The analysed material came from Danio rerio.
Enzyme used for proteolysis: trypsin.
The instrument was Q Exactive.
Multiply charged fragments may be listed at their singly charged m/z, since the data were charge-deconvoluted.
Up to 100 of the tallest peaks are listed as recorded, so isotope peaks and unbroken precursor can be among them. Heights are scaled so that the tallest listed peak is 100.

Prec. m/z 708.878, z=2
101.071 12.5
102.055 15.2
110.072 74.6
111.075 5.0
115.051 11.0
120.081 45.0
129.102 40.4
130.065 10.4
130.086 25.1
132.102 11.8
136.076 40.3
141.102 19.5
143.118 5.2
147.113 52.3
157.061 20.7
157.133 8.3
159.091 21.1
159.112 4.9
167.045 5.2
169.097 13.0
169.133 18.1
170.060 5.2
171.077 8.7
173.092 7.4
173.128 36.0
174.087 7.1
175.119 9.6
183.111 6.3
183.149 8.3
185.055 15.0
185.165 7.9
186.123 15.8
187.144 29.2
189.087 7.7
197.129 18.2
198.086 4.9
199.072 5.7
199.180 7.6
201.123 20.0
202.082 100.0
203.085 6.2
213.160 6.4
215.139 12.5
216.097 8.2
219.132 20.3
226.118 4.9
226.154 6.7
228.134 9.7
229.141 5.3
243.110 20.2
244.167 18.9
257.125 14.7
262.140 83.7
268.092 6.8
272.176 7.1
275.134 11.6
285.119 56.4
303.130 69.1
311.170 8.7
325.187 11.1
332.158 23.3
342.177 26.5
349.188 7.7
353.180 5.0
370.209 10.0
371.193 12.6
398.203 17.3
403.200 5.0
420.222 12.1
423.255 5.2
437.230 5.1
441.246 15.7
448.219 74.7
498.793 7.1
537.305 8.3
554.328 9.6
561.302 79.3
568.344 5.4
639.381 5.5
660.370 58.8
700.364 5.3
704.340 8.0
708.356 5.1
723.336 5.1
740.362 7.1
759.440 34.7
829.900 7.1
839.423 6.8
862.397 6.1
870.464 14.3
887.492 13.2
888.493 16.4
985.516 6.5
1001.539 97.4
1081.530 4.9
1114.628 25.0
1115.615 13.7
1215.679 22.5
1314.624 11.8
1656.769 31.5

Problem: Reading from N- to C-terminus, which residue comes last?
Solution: It is lysine (K).

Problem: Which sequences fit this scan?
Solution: SNTLNQVVLWDK, probability 0.99

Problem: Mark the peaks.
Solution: 202.082 b2; 1001.539 y8; 262.140 y2; 561.302 y4; 448.219 y3; 303.130 b3; 660.370 y5; 285.119 b3-H2O; 147.113 y1; 129.102 y1-H2O; 759.440 y6; 187.144 int. TL-CO; 342.177 int. NQV; 130.086 y1-NH3; 1114.628 y9; 1215.679 y10; 159.091 imm. W; 243.110 int. NQ; 197.129 int. TL-H2O; 398.203 b4-H2O; 441.246 int. NQVV; 185.055 b2-NH3; 870.464 y7-NH3; 887.492 y7; 215.139 int. TL; 101.071 imm. Q; 275.134 a3; 228.134 int. LN; 216.097 int. NT; 185.165 int. VL-CO; 174.087 a2; 740.362 b7-NH3; 839.423 b8-NH3; 213.160 int. VL; 203.085 b2 isotope; 700.364 precursor-NH3++; 198.086 int. NT-H2O

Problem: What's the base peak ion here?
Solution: That peak, m/z 202.082, is b2: the first 2 residues (SN), charge 1+.

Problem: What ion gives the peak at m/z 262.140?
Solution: m/z 262.140 is labelled y2, which refers to the last 2 residues (DK), charge 1+.

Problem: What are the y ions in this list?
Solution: y1, y2, y3, y4, y5, y6, y7, y8, y9 and y10.